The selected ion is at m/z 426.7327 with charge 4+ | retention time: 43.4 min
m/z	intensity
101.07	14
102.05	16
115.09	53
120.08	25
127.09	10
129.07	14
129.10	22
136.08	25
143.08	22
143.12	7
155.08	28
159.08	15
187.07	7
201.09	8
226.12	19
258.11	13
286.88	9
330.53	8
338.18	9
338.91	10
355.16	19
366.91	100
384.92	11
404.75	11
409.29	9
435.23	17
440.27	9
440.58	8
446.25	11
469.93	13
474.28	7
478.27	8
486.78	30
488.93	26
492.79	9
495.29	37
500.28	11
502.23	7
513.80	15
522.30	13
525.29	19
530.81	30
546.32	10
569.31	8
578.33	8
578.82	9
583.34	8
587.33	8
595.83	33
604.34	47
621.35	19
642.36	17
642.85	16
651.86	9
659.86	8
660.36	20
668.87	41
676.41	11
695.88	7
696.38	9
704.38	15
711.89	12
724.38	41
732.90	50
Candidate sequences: {"AAPGAEFAPNKRRRY": "confident, 99%"}
PTMs: none | Formula: C75H118N26O20 | Mass error: +0.1 ppm | Intensity explained: 62% | Observed mass: 1702.902 Da | Order not shown by the fragments: P9-R13, R14-Y15
Identified fragments:
internal GA-CO: 101.07
E immonium: 102.05
a2: 115.09
F immonium: 120.08
internal PG-CO: 127.09
internal GA: 129.07
Y immonium: 136.08
b2: 143.08
internal PG: 155.08
internal AE: 201.09
internal APG: 226.12
internal GAE: 258.11
y7^3: 330.53
y2: 338.18
internal PGAE: 355.16
y10^3: 446.25
y11^3: 469.93
y7-NH3^2: 486.78
y12^3: 488.93
y7^2: 495.29
internal PGAEF: 502.23
y8-NH3^2: 522.30
y8^2: 530.81
y9-NH3^2: 595.83
y9^2: 604.34
y10-H2O^2: 659.86
y10-NH3^2: 660.36
y10^2: 668.87
y11-NH3^2: 695.88
y11-NH3^2 13C: 696.38
y11^2: 704.38
y12-NH3^2: 724.38
y12^2: 732.90

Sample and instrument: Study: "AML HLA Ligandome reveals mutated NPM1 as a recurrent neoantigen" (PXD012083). The sample under study is from Homo sapiens. The sample: material: peripheral blood mononuclear cells; clinical group: acute myeloid leukemia; extract: HLA-bound peptides (immunoprecipitation). Digestion: none; peptides measured without protease treatment. Fragmented using HCD.